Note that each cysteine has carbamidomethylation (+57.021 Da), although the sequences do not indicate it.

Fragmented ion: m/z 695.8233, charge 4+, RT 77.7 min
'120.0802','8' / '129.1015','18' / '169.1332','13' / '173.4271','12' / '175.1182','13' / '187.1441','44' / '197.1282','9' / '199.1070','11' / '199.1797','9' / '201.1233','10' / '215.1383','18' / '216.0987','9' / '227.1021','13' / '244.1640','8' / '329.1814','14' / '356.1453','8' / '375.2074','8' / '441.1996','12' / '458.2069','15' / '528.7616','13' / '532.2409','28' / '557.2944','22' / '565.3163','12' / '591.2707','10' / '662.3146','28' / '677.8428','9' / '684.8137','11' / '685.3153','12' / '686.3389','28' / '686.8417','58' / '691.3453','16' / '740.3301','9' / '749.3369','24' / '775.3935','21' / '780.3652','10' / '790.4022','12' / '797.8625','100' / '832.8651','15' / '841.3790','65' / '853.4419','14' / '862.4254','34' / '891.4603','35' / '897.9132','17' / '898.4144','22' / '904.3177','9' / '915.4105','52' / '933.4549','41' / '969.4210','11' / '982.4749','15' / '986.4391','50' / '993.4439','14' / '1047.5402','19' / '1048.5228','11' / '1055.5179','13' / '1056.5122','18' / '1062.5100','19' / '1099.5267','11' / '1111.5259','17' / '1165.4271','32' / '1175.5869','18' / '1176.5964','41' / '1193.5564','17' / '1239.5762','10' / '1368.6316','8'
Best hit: KAEDIENDALSPEEQEECKNYLR
Posterior probability: 0.99
Alternative assignments: none in contention
Mods: only the fixed ones
Calculated mass: 2779.2607 Da
Precursor mass error: +1.2 ppm
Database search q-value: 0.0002
From protein: E3 SUMO-protein ligase RanBP2 (RANBP2, P49792)
Residues: 690-712
Taxon: Homo sapiens
Precursor neutral mass: 2779.264 Da
Stretches of unproven order: K1-E3, D4-I5, N7-D8, C18-K19, N20-L22
Assigned peaks: 175.1182 [y1], 565.3163 [y4], 853.4419 [y6], 982.4749 [y7], 1111.5259 [y8], 1239.5762 [y9], 1368.6316 [y10], 684.8137 [y10²⁺], 749.3369 [y11²⁺], 797.8625 [y12²⁺], 532.2409 [y12³⁺], 841.3790 [y13²⁺], 897.9132 [y14²⁺], 933.4549 [y15²⁺], 329.1814 [b3], 557.2944 [b5], 686.3389 [b6], 915.4105 [b8], 458.2069 [b8²⁺], 986.4391 [b9], 1099.5267 [b10], 740.3301 [y11-H2O²⁺], 832.8651 [y13-NH3²⁺], 969.4210 [b9-NH3], 199.1070 [int(PE-CO)], 201.1233 [int(LS)], 227.1021 [int(PE)], 356.1453 [int(PEE)], 685.3153 [y10²⁺+i], 898.4144 [y14²⁺+i]

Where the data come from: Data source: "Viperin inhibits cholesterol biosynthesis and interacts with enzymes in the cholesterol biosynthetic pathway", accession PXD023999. Species of origin: Homo sapiens. Recorded for this sample: strain: HEK293T; material: cells; genotype: 3x-FLAG empty vector; treatment: anti-FLAG pull-down; extract: anti-FLAG immunoprecipitation. Cleaved with trypsin. These are HCD spectra acquired on Orbitrap Fusion.